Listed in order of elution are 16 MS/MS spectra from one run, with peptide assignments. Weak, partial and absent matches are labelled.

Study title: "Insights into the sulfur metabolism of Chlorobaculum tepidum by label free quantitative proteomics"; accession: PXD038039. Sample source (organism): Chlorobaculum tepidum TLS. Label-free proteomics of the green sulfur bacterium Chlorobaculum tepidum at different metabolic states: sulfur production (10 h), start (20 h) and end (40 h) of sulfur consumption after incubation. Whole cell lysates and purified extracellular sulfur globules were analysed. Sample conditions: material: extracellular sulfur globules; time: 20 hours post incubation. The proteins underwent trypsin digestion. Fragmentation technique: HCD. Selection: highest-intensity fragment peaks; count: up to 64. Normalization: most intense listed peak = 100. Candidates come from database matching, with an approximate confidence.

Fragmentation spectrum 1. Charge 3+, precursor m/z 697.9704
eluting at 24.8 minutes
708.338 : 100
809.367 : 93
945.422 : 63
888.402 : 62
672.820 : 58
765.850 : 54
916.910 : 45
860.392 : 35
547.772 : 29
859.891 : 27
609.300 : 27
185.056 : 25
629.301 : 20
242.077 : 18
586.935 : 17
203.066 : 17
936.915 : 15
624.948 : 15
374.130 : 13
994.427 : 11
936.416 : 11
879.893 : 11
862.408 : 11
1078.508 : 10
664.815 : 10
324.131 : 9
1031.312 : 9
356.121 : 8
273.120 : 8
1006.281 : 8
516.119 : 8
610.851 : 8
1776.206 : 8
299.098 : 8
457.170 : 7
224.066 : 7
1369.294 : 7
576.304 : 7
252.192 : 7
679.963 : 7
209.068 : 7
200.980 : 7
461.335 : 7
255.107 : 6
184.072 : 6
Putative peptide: no peptide assigned
Neutral mass: 2090.889 Da

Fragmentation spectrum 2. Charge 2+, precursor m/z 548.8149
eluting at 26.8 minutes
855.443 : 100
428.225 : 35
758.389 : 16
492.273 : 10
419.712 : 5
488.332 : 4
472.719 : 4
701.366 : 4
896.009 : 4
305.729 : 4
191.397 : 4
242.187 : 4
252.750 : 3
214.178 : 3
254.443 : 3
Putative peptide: LKNTAEHKR
Confidence in the match: 60%
Next best: other (40%)
Neutral mass: 1095.615 Da
Assignments: [(242.187, "b2"), (419.712, "y7-17^2"), (428.225, "y7^2"), (492.273, "y8^2"), (855.443, "y7")]

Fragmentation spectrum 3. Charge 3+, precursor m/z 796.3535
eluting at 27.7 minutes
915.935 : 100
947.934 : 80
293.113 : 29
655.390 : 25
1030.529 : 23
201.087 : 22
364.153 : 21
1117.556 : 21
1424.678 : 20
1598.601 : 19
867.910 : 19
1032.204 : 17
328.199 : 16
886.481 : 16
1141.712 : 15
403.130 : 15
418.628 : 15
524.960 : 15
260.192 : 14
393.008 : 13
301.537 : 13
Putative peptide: no reliable match
Neutral mass: 2386.039 Da

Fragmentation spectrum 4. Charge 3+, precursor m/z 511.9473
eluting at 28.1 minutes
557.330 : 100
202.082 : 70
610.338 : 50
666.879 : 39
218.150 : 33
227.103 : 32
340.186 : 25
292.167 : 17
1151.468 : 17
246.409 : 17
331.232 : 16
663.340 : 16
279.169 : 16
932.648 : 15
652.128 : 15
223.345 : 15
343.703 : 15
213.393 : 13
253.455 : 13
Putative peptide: no confident match
Neutral mass: 1532.820 Da

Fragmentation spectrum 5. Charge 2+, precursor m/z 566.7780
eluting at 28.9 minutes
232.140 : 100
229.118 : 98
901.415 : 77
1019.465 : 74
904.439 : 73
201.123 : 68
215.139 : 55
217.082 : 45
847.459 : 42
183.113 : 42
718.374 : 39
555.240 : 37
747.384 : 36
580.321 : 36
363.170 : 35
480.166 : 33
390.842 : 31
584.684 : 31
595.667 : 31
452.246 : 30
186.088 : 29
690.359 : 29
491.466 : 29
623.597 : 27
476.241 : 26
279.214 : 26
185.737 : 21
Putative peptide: IDADDASQLGK
Confidence in the match: 80%
Next best: other (20%)
Neutral mass: 1131.541 Da
Assignments: [(201.123, "a2"), (229.118, "b2"), (718.374, "y7"), (904.439, "y9"), (1019.465, "y10")]

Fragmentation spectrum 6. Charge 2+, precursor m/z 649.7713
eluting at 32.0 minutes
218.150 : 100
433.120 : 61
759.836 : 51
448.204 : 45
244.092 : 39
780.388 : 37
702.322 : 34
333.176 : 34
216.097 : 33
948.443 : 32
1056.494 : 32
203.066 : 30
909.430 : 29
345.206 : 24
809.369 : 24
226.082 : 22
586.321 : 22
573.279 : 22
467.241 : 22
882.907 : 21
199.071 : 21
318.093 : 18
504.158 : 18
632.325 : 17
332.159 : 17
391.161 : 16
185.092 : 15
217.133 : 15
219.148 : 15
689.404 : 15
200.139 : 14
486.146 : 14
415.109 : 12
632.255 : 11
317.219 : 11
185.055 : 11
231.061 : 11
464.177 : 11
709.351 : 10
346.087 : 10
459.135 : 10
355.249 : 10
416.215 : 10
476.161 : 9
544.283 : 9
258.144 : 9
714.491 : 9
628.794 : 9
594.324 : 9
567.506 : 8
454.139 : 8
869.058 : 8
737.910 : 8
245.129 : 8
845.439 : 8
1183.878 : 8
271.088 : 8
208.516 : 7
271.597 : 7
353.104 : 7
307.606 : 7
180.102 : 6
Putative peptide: no reliable match
Neutral mass: 1297.528 Da

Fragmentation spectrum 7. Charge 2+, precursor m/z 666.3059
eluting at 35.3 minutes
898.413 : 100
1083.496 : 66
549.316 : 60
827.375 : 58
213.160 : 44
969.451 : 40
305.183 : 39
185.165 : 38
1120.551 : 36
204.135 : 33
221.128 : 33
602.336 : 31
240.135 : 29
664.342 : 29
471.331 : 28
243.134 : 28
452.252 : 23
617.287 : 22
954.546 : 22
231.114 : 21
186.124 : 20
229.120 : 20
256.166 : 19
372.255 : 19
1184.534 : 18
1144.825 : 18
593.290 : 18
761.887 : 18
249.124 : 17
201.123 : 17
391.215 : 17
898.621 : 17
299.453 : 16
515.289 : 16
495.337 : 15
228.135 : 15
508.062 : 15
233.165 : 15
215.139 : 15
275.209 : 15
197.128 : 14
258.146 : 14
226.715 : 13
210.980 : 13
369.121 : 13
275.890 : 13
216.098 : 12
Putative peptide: no reliable match
Neutral mass: 1330.597 Da

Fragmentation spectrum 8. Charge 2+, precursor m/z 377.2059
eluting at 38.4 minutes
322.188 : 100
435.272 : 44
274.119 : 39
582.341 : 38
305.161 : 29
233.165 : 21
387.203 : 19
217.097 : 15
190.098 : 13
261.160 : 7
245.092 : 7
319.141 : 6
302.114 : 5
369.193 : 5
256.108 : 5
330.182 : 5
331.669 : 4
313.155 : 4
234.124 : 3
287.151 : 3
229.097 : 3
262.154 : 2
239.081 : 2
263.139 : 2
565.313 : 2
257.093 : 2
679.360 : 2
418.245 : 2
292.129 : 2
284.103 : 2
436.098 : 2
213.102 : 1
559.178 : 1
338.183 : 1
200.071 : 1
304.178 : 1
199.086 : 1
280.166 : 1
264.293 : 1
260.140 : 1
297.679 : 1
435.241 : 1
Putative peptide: no reliable match
Neutral mass: 752.397 Da

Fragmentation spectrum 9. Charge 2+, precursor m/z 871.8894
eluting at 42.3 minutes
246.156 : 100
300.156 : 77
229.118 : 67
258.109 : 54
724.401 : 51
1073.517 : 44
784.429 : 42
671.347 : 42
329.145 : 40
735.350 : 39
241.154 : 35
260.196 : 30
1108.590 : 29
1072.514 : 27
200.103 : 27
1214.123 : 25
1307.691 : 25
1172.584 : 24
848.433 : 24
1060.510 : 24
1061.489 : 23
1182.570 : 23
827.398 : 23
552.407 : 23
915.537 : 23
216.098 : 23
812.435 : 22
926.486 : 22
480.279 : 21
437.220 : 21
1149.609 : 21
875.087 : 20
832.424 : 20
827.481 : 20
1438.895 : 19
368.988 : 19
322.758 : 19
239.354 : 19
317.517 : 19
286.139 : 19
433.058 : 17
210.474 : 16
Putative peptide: GDIFDAEM(+15.99)LAEVM(+15.99)NR
Confidence in the match: 40%
Next best: other (60%)
Neutral mass: 1741.764 Da
Assignments: [(286.139, "b3"), (671.347, "y6-64"), (735.350, "y6"), (784.429, "y7-64"), (848.433, "y7"), (1060.510, "y9-64")]
Likely also present: IDAAAQVM(+15.99)NSPFGYLK, 2+, precursor 870.94. Ions: b2 229.118, y2 260.196, b3 300.156, y4 480.279, y6 724.401, y9 1072.514

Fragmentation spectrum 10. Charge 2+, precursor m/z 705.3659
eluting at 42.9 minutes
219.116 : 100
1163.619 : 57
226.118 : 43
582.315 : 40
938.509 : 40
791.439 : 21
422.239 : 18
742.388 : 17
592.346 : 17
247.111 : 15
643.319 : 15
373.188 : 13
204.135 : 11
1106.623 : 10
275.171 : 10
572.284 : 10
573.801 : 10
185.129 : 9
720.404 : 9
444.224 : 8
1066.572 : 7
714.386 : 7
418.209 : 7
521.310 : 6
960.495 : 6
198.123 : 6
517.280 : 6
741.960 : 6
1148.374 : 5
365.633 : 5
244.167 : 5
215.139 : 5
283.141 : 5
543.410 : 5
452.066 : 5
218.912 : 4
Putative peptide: no reliable match
Neutral mass: 1408.717 Da

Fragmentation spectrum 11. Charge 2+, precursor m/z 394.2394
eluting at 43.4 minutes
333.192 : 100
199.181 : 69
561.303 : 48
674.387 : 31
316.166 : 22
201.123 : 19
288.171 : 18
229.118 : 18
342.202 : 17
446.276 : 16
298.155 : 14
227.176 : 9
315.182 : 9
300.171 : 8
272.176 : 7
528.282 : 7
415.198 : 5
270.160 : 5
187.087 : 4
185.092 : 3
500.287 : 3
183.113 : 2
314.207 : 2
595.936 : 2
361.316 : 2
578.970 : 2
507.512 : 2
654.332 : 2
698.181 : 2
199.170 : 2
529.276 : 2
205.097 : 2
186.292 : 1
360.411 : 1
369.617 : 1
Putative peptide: none found
Neutral mass: 786.464 Da

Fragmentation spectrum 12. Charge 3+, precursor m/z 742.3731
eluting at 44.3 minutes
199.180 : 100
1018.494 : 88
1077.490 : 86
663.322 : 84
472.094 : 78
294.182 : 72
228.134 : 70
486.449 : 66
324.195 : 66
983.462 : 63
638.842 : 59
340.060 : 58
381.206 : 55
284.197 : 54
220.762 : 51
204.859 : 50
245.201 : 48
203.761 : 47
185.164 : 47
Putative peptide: unidentified
Neutral mass: 2224.097 Da

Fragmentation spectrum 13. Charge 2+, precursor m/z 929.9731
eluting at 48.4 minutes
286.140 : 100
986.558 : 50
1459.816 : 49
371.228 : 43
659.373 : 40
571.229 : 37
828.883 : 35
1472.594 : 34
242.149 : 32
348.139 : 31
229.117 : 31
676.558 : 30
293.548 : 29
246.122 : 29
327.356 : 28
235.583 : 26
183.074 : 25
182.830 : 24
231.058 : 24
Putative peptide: no peptide assigned
Neutral mass: 1857.932 Da

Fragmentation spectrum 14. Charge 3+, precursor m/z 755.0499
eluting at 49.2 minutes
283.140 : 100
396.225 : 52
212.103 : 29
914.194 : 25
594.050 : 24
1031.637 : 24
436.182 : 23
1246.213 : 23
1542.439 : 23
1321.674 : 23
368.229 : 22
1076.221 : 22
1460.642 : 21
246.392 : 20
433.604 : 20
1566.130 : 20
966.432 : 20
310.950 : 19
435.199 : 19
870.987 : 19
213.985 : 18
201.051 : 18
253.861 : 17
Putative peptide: unassigned
Neutral mass: 2262.128 Da

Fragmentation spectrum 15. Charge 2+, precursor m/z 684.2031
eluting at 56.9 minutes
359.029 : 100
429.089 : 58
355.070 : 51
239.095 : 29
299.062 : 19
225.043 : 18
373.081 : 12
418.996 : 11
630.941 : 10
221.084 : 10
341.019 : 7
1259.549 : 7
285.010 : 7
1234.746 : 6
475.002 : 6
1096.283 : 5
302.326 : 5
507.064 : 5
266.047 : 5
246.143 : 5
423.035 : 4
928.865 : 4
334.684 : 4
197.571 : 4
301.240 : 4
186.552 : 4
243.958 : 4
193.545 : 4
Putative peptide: unknown
Neutral mass: 1366.392 Da

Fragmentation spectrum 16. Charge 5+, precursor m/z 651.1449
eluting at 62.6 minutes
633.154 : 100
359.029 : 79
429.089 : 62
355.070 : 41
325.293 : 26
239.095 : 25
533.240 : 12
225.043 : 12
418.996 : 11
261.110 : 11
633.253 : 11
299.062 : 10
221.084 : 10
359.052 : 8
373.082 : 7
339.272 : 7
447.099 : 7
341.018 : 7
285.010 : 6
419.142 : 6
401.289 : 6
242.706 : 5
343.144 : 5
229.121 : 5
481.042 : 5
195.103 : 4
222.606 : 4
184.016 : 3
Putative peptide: unidentified
Neutral mass: 3250.688 Da